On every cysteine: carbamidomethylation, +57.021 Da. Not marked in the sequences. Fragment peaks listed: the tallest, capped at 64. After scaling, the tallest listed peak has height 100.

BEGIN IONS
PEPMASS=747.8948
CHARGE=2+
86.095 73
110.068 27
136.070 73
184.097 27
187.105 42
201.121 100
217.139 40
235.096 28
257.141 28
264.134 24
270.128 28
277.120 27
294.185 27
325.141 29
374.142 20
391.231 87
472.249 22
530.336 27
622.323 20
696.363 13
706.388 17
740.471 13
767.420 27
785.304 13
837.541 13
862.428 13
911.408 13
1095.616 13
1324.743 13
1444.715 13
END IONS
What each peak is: 86.10: imm. L/I, 201.12: a2+, 294.19: y2+, 391.23: y3+, 696.36: y6+, 767.42: y7+
Interpretation: DLDGTILATGFPFK
Probability correct: 90%
Competing matches: n/a
PTMs: none
Error: -1.0 ppm
Explained intensity: 36%
Protein match: Nus factor SuhB (suhB, P0ADG6)
Protein positions: 147-160
Observed mass: 1493.775 Da

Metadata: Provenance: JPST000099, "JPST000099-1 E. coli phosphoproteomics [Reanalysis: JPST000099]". The sample originates from Escherichia coli. Conditions of this sample: extract: phosphopeptide enrichment. Protein cleavage by trypsin. The instrument in this experiment was TripleTOF 5600.